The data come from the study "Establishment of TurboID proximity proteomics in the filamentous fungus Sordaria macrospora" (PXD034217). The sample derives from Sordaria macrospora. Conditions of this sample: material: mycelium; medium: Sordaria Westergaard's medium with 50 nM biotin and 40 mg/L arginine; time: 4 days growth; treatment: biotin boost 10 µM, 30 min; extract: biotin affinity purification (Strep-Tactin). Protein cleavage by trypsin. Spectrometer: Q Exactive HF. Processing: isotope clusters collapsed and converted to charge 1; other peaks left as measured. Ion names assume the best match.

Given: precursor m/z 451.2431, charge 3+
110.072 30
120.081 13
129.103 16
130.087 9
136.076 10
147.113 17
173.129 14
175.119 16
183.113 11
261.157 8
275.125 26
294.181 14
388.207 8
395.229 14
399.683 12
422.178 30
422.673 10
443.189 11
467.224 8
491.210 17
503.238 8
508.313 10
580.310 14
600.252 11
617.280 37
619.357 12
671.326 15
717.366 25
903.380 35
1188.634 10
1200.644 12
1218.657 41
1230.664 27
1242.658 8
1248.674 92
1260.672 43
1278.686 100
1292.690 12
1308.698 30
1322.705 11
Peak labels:
- H immonium, 110.072
- F immonium, 120.081
- y1-H2O, 129.103
- y1-NH3, 130.087
- y1, 147.113
- b2, 275.125
- y2, 294.181
- b3, 388.207
- y3, 395.229
- b4, 503.238
- y4, 508.313
- b5-NH3, 600.252
- b5, 617.280
Hits:
* HHIDNVQITFK (almost certain)
Modified residues: none
Elemental formula: C61H94N18O17
Explained intensity: 25%
Bond coverage: 8 of 10
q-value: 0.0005
From protein: Glucose-6-phosphate 1-dehydrogenase (SMACR_04606, A0A8S8ZYY3)
Organism: Sordaria macrospora
Neutral mass: 1350.707 Da
Order taken from the database: V6-Q7